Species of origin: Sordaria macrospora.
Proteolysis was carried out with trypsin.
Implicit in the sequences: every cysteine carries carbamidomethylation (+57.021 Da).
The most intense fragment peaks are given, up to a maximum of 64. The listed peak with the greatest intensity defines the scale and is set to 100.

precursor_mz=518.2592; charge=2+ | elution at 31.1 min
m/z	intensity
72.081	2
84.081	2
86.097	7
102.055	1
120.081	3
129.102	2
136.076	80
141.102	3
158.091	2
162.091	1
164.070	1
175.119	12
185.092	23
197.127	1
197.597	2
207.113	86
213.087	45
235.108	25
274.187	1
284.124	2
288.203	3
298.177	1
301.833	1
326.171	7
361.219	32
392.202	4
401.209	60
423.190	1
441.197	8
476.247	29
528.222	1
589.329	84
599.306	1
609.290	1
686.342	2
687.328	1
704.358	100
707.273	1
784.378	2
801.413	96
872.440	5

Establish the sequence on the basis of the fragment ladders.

The precursor ion at m/z 518.2592 carries charge 2+, so its neutral mass is 1034.504 Da.

y ladder (C-terminus first), start = water + proton (19.018):
y1 175.119: +156.101 = R
y2 274.187: +99.068 = V
y3 361.219: +87.032 = S
y4 476.247: +115.028 = D
y5 589.329: +113.082 = L/I
y6 704.358: +115.029 = D
y7 801.413: +97.055 = P
y8 872.440: +71.027 = A
Last y -> MH+ (whole peptide): 163.07 = Y

The spectrum is assigned to YAPDLDSVR, calculated mass 1034.503 Da. These steps cannot tell L from I.

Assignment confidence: high, 99%
Peaks accounted for: Imm-V at 72.081; Imm-L/I at 86.097; Imm-Y at 136.076; y1-NH3 at 158.091; y1 at 175.119; internal PD-CO at 185.092; a2 at 207.113; internal PD at 213.087; b2 at 235.108; y2 at 274.187; internal APD at 284.124; internal PDL at 326.171; y3 at 361.219; y7-H2O^2 at 392.202; y7^2 at 401.209; internal PDLD at 441.197; y4 at 476.247; y5 at 589.329; y6-H2O at 686.342; y6-NH3 at 687.328; y6 at 704.358; y7-NH3 at 784.378; y7 at 801.413; y8 at 872.440